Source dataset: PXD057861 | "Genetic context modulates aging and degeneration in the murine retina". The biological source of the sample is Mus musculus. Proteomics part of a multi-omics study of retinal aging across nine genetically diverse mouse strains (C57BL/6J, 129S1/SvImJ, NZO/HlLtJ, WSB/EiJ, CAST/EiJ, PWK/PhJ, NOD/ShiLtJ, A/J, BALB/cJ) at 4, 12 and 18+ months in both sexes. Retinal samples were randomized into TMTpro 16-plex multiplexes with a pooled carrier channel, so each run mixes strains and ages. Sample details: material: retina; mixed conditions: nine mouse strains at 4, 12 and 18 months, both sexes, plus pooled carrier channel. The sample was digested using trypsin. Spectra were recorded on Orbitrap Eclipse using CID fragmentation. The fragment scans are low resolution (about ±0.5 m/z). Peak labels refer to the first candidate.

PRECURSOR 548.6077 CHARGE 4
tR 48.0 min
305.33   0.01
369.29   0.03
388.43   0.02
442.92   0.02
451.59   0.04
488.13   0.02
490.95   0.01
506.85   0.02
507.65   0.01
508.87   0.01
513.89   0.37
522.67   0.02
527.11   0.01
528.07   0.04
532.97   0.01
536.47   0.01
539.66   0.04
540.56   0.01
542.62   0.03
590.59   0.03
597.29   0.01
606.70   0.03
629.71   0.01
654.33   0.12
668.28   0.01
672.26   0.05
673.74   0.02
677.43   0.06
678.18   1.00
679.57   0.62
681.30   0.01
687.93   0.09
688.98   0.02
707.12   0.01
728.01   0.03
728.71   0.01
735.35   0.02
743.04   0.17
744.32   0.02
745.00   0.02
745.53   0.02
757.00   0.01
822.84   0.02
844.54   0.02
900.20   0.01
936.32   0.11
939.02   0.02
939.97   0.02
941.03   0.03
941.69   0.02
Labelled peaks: 654.33: y6++ | 606.70: b5++ | 590.59: y5++ | 728.01: y7++ | 542.62: b4++ | 369.29: b1++ | 506.85: b3++
Matches:
  (+304.21)-K(+304.21)FQAQK(+304.21)PK(+304.21) (confidence 0.90)
Mods: a TMTpro tag on the N-terminus, a TMTpro tag on K1, a TMTpro tag on K6 and a TMTpro tag on K8 | Formula: C77[13C]28H175N17[15N]8O23 | Calculated monoisotopic mass: 2190.3995 Da | Precursor mass error: +1.0 ppm | Backbone bonds with an ion: 5 of 7 | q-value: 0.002 | Precursor neutral mass: 2190.402 Da | Order not fixed by the main ion series: K6-K8